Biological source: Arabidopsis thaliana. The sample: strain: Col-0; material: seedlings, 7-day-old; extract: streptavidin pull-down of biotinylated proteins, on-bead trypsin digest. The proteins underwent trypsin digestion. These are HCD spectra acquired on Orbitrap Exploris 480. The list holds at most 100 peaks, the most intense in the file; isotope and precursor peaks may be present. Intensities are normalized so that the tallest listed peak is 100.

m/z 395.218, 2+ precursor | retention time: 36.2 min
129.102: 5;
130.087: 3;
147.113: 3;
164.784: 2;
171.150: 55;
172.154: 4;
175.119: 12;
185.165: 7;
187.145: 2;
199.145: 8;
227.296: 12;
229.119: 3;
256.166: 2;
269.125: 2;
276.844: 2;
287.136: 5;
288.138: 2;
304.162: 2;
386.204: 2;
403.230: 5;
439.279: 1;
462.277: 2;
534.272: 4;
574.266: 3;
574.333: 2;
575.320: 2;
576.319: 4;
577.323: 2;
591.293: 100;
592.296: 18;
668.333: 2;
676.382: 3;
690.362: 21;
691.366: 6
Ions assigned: y(1) +R at 175.119 | y(2) +E at 304.162 | y(3) +V at 403.230 | y(4) +M at 534.272 | y(5) +G at 591.293 | y(6) +V at 690.362 | b(2) +VV at 199.145 | b(3) +G at 256.166 | y(2)-NH3 at 287.136 | y(3)-NH3 at 386.204 | y(5)-NH3 at 574.266 | a(2) at 171.150 | VE internal at 229.119 | VGM internal at 288.138 | a(2) isotope at 172.154 | y(5) isotope at 592.296 | y(6) isotope at 691.366
Likeliest peptide: VVGMVER (0.99)
Theoretical neutral mass: 788.4215 Da
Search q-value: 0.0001
Observed mass: 788.421 Da
Residues whose order the peaks leave open: none